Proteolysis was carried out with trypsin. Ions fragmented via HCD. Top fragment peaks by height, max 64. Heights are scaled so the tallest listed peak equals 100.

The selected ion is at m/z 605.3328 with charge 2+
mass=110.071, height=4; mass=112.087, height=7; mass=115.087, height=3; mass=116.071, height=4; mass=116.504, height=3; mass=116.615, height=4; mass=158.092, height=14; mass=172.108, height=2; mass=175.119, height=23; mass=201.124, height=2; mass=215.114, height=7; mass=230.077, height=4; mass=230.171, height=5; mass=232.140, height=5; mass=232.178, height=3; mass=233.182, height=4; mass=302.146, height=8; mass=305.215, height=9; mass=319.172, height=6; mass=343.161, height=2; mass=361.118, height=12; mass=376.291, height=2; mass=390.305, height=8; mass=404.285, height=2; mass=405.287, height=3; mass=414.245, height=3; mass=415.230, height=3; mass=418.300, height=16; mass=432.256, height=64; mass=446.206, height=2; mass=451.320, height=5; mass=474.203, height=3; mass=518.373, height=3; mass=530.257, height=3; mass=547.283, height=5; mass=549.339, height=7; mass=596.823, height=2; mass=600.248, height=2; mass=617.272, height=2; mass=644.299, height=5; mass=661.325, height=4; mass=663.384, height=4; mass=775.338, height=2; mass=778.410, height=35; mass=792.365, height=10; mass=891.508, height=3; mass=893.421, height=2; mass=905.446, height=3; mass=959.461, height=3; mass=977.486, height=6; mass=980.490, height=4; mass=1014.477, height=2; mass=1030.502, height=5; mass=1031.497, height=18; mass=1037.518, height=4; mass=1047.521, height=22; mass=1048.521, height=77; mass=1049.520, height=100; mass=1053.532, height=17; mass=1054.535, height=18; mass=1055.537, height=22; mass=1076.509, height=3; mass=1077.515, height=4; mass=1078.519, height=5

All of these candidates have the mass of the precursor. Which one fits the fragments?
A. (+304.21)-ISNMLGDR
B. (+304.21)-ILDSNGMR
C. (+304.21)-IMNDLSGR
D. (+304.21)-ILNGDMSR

It is C, (+304.21)-IMNDLSGR. Match counts for b and y ions: 3 for A, 3 for B, 11 for C and 3 for D.

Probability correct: 99%
Fragment matches:
175.119 → y1
232.140 → y2
319.172 → y3
432.256 → y4
547.283 → y5
661.325 → y6
792.365 → y7
418.300 → b1
549.339 → b2
663.384 → b3
778.410 → b4
158.092 → y1-NH3
215.114 → y2-NH3
302.146 → y3-NH3
414.245 → y4-H2O
415.230 → y4-NH3
530.257 → y5-NH3
644.299 → y6-NH3
775.338 → y7-NH3
390.305 → a1
596.823 → parent-NH3^2
343.161 → internal NDL
361.118 → internal MND
474.203 → internal MNDL
112.087 → imm R-NH3
305.215 → whole tag